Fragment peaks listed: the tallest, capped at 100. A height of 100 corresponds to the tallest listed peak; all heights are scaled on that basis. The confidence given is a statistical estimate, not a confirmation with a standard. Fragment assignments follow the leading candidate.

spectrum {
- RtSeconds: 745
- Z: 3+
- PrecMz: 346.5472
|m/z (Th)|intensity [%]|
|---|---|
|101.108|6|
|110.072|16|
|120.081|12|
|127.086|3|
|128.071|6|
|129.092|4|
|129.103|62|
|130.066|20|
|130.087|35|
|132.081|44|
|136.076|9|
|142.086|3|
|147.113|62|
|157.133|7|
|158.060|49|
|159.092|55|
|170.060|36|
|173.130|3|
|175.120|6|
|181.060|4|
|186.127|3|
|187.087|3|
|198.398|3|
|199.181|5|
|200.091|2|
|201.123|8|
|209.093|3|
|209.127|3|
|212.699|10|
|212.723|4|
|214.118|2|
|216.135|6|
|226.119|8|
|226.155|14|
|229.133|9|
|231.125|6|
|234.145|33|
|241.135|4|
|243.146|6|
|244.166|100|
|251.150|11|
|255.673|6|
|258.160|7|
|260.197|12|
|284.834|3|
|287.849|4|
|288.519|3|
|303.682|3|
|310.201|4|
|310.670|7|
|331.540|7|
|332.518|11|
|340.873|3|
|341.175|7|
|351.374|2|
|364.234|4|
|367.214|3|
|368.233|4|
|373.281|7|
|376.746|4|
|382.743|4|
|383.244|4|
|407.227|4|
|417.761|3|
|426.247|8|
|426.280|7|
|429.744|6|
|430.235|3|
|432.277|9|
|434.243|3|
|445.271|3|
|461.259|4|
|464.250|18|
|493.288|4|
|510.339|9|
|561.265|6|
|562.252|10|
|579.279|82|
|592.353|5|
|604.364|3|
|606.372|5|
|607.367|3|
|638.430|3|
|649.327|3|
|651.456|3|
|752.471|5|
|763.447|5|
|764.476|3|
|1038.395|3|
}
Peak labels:
y(1) +K 147.11
y(2) +I 260.20
y(3) +L 373.28
y(4) +H 510.34
y(4)²⁺ 255.67
y(5) +K 638.43
y(6) +N 752.47
y(6)²⁺ 376.75
y(7)²⁺ +V 426.28
y(1)-H2O 129.10
y(1)-NH3 130.09
y(6)-NH3²⁺ 368.23
y(7)-NH3²⁺ 417.76
a(2) 258.16
parent-NH3³⁺ 340.87
internal HLI 364.23
internal NKHL 493.29
K immonium 101.11
H immonium 110.07
W immonium 159.09
Plausible peptides: {"WVNKHLIK": 0.99}
PTMs: none; Elemental formula: C50H80N14O10; Calculated mass: 1036.6182 Da; Bonds covered: 7 of 7; Species: Homo sapiens; Order not shown by the fragments: none

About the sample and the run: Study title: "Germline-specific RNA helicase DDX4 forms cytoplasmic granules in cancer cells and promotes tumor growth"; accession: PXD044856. Taxon: Homo sapiens. Recorded for this sample: treatment: anti-DDX4 immunoprecipitation; extract: immunoprecipitate. Cleaved with trypsin. MS2 spectra: HCD, acquired on LTQ Orbitrap Elite.